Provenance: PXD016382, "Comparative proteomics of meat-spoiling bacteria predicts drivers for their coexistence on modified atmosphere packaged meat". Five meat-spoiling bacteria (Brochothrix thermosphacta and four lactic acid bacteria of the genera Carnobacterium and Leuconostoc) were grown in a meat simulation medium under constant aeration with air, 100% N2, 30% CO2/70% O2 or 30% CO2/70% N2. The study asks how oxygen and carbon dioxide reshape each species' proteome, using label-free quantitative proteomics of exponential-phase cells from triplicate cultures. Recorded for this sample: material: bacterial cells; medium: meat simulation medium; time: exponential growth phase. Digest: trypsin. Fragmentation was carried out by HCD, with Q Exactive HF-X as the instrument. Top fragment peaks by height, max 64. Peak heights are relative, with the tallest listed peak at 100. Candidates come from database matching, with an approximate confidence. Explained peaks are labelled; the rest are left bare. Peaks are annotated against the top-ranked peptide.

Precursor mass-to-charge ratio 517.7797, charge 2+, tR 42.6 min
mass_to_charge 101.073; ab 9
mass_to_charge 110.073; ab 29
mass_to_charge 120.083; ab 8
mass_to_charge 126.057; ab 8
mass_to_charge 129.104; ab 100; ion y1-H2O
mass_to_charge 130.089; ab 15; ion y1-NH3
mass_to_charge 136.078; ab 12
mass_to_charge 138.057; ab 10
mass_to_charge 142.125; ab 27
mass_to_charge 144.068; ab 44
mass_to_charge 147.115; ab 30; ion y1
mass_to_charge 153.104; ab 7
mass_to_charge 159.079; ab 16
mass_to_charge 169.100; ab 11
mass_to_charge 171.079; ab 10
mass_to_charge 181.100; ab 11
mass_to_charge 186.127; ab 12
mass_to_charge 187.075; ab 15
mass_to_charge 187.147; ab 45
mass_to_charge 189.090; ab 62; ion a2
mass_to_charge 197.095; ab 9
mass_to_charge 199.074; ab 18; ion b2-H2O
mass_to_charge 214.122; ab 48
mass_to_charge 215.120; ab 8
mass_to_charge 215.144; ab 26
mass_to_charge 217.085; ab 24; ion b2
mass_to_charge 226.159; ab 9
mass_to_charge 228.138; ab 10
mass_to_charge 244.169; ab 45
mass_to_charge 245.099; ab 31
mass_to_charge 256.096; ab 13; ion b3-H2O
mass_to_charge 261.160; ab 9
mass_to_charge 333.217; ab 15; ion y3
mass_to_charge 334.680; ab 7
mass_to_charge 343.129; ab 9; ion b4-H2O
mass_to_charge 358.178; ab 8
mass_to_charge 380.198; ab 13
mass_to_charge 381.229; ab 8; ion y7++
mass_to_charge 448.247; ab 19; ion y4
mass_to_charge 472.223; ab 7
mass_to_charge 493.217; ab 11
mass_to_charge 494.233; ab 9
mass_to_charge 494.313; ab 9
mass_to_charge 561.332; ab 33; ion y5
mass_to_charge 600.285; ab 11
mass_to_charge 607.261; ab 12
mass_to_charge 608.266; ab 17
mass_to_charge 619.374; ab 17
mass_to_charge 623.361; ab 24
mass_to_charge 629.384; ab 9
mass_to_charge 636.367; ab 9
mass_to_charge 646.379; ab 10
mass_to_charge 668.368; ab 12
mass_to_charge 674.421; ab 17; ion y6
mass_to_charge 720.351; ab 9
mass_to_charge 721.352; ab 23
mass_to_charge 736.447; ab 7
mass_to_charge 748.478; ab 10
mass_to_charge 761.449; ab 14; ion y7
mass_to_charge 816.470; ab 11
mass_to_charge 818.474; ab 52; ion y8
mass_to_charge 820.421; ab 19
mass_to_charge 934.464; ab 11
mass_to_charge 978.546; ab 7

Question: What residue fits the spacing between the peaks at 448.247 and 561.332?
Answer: The residue mass of leucine or isoleucine (L/I) is 113.084, which matches the gap of 113.085.

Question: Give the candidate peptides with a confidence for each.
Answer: DTGSIIDSVK, firm

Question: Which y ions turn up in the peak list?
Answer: y1, y3, y4, y5, y6, y7 and y8.

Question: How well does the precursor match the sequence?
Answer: Taking 517.7719 as the calculated m/z, the error equals +15.2 ppm.